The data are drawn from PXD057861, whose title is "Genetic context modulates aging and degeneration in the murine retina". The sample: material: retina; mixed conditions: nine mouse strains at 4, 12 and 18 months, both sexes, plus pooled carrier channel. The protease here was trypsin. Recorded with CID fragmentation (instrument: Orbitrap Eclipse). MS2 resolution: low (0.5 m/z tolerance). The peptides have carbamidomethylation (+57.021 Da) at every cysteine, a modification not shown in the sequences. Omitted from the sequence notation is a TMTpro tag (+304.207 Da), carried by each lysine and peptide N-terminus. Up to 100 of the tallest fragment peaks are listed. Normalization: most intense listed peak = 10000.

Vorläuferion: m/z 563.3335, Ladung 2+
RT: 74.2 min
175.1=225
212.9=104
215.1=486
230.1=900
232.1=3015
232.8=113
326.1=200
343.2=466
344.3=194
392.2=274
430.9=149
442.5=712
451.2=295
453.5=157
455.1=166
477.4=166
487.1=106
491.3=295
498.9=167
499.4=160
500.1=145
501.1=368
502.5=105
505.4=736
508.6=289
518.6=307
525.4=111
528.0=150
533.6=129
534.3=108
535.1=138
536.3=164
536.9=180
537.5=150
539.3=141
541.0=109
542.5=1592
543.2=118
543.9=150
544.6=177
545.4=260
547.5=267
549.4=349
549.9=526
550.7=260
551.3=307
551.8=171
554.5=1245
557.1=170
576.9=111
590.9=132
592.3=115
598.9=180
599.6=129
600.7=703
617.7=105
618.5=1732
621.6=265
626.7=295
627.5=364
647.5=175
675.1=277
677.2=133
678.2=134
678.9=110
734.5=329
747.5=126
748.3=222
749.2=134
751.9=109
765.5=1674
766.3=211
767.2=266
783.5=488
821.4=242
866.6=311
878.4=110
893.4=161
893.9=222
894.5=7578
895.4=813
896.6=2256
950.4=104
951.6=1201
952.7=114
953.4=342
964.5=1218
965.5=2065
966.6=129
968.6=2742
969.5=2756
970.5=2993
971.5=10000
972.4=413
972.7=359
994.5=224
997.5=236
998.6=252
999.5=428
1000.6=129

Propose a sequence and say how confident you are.
SLLFEGR
P(correct): 0.98
Next best: none

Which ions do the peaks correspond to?
175.1 (y(1)), 232.1 (y(2)), 734.5 (y(6)), 392.2 (b(1)), 505.4 (b(2)), 618.5 (b(3)), 765.5 (b(4)), 894.5 (b(5)), 951.6 (b(6)), 215.1 (y(2)-NH3), 343.2 (y(3)-H2O), 491.3 (y(4)-NH3), 866.6 (a(5)), 554.5 (prec-H2O 2+), 895.4 (b(5) M+1), 952.7 (b(6) M+1)

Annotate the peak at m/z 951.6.
That peak, m/z 951.6, is b(6): the first 6 residues (SLLFEG), charge 1+.

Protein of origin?
Hexokinase-1 (Hk1, P17710), residues 373 to 379.

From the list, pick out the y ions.
y1, y2 and y6.